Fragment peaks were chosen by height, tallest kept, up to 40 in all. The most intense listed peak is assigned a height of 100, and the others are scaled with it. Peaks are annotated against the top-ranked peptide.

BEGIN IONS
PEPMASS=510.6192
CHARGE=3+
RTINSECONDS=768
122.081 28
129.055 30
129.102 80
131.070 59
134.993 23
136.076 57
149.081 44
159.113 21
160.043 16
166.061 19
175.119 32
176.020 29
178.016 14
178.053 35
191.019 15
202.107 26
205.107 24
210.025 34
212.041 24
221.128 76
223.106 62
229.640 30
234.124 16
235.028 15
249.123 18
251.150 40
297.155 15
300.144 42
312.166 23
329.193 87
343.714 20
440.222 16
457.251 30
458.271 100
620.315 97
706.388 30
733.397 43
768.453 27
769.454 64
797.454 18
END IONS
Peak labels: {"Imm-Y": 136.076, "y1": 175.119, "y3-NH3": 312.166, "y3": 329.193, "y4-NH3": 440.222, "y4": 457.251, "y5": 620.315, "y6": 733.397, "a7": 769.454, "b7": 797.454}
Proposed peptide: SKKPDLQIYQPGR (prob. 90%)
Formula: C68H112N20O20 | Precursor mass error: -0.3 ppm | Protein: Telomerase-binding protein EST1A (Smg6, P61406) | Position in protein: 137-149 | Taxon: Mus musculus

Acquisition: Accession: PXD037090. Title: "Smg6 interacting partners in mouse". The sample was sourced from Mus musculus. Recorded for this sample: material: testis lysate; treatment: immunoprecipitation with anti-SMG6. Cleaved with trypsin. For these measurements the instrument was LTQ Orbitrap Elite and fragmentation was done by HCD.